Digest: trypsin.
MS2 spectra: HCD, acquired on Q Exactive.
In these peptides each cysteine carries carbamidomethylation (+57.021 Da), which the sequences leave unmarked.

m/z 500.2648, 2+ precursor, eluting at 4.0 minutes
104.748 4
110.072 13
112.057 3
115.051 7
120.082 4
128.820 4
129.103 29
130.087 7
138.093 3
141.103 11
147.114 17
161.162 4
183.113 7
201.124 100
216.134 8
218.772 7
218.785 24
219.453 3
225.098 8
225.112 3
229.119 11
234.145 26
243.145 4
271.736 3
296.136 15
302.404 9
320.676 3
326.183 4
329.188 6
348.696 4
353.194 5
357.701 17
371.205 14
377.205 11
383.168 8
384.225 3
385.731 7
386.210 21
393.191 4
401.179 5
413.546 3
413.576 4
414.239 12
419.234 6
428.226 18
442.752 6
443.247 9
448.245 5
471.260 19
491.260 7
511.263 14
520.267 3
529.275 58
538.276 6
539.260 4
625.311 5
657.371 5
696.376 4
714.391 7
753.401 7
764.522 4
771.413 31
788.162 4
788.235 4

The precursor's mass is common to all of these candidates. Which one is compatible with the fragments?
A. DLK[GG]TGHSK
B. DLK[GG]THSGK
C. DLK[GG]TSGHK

Choose A, DLK[GG]TGHSK.

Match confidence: 0.99
Explained peaks:
  110.072 H immonium
  129.103 y1-H2O
  130.087 y1-NH3
  147.114 y1
  201.124 a2
  216.134 y2-H2O
  225.098 internal-HS
  229.119 b2
  234.145 y2
  296.136 internal-TGH
  353.194 y3-H2O
  371.205 y3
  377.205 y6-H2O++
  383.168 internal-TGHS
  386.210 y6++
  428.226 y4
  442.752 y7++
  471.260 b3
  491.260 parent-H2O++
  511.263 y5-H2O
  529.275 y5
  538.276 internal-K[GG]TGH
  753.401 y6-H2O
  771.413 y6